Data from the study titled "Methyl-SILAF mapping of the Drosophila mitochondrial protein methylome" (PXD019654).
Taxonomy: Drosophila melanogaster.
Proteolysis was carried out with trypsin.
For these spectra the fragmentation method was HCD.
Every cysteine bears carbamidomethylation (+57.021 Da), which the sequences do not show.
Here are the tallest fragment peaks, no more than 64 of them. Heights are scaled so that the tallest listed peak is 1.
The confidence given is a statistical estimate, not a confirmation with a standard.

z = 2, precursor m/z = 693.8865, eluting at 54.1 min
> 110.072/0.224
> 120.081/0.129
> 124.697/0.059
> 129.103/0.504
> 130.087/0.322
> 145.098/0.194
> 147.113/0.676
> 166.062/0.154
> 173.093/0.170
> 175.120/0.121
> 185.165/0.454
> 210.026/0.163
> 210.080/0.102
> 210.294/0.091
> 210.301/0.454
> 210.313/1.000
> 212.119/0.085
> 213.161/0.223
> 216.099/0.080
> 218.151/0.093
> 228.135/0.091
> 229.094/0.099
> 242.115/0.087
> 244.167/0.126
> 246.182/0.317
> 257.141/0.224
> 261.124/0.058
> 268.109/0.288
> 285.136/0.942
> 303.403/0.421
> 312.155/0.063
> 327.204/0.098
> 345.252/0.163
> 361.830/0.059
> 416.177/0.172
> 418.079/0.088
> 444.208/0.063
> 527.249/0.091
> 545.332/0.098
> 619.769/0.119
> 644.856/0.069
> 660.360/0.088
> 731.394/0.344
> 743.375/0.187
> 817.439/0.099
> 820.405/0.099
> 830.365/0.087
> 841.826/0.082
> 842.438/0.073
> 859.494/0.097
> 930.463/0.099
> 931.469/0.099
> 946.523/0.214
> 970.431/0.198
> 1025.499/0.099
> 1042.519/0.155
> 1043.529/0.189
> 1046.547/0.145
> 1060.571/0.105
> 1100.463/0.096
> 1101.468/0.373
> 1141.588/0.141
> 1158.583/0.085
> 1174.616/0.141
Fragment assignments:
m/z 147.113: y1
m/z 129.103: y1-H2O
m/z 185.165: a2
m/z 731.394: y7
m/z 130.087: y1-NH3
m/z 246.182: y2
m/z 213.161: b2
m/z 946.523: y9
m/z 1043.529: y10-NH3
m/z 345.252: y3
m/z 1042.519: b10
m/z 1174.616: y11
m/z 1141.588: b11
m/z 1060.571: y10
m/z 1025.499: b10-NH3
m/z 327.204: b3
m/z 545.332: y5
m/z 859.494: y8
m/z 660.360: y6
m/z 842.438: b8
ID: VLNNSKADAEVVK (99%)
Mods: none | Elemental formula: C59H103N17O21 | Theoretical neutral mass: 1385.7514 Da | Error: +5.0 ppm | Organism: Drosophila melanogaster | Neutral mass: 1385.758 Da | Residues whose order the peaks leave open: V1-L2, A9-E10